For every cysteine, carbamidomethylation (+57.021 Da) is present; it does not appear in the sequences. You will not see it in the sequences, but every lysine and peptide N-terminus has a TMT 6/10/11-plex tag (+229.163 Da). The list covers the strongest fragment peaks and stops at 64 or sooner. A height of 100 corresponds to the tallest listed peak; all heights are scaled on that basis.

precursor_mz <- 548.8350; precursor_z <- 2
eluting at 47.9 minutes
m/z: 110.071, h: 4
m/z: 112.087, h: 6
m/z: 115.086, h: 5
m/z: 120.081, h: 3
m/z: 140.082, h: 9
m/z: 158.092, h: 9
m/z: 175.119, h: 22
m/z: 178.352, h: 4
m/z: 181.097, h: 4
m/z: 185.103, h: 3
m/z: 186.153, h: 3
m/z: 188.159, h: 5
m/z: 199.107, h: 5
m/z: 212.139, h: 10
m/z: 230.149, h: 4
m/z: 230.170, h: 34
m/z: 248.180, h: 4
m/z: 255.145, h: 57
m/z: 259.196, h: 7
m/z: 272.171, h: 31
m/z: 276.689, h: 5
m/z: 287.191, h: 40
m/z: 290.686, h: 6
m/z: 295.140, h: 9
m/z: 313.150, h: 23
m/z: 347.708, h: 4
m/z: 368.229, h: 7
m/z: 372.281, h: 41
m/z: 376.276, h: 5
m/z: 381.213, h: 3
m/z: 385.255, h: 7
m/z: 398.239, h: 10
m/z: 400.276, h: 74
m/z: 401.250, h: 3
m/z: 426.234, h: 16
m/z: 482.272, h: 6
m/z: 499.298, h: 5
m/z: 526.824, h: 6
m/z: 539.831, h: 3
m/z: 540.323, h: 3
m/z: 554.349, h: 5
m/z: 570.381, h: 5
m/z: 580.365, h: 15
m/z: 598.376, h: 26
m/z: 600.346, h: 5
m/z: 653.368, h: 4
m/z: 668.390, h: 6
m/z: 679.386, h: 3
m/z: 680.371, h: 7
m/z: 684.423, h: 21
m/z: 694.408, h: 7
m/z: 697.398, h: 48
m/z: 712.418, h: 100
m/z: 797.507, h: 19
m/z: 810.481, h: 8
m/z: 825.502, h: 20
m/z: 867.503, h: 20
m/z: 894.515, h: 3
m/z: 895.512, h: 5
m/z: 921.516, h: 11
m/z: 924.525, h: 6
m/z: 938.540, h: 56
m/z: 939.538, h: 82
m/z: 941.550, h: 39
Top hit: GLPTNLPR [confident]
Formula: C46[13C]4H86N13[15N]O13; Calculated monoisotopic mass: 1095.6603 Da; Share of listed intensity explained: 67%; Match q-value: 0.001; Species: Mus musculus; Precursor neutral mass: 1095.655 Da; Residues the ladder does not order: none
Assignments: 112.09 [imm. R-NH3]; 158.09 [y1-NH3]; 175.12 [y1]; 181.10 [internal-PT-H2O]; 199.11 [internal-PT]; 230.17 [intact tag]; 255.15 [y2-NH3]; 259.20 [a1]; 272.17 [y2]; 287.19 [b1]; 295.14 [internal-PTN-H2O]; 313.15 [internal-PTN]; 368.23 [y3-NH3]; 372.28 [a2]; 385.26 [y3]; 400.28 [b2]; 426.23 [internal-LPTN]; 482.27 [y4-NH3]; 499.30 [y4]; 539.83 [prec-H2O++]; 540.32 [prec-NH3++]; 570.38 [a4]; 580.37 [b4-H2O]; 598.38 [b4]; 600.35 [y5]; 679.39 [y6-H2O]; 680.37 [y6-NH3]; 684.42 [a5]; 694.41 [b5-H2O]; 697.40 [y6]; 712.42 [b5]; 797.51 [a6]; 810.48 [y7]; 825.50 [b6]

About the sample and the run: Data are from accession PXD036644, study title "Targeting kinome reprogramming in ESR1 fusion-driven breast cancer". Species in the dataset: Homo sapiens and Mus musculus. Recorded for this sample: material: patient-derived xenograft tumor; clinical group: ER-positive breast cancer; fraction: 04. Enzyme: trypsin. Fragment spectra were generated by HCD and measured on LTQ Orbitrap.